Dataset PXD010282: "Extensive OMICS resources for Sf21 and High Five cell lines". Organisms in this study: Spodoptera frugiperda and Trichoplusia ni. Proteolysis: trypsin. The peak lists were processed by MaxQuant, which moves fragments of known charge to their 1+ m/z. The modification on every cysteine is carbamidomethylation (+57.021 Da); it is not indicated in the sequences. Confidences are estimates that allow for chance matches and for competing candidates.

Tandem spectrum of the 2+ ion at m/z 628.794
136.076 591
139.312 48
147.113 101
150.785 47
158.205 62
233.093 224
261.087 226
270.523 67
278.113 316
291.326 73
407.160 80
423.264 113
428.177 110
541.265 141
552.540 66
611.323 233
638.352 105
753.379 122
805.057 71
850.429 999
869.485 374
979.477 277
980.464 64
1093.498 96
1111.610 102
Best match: YNEPDSQIYK
Chance of being right: 99%
Other candidates: none
Theoretical neutral mass: 1255.5721 Da
Intensity explained: 70%
Observed mass: 1255.573 Da
Order taken from the database: S6-Q7, I8-Y9
Assigned peaks:
147.113  y1
423.264  y3
638.352  y5
753.379  y6
850.429  y7
979.477  y8
1093.498  y9
278.113  b2
407.160  b3
261.087  b2-NH3
428.177  int(PDSQ)
541.265  int(PDSQI)
136.076  Y immonium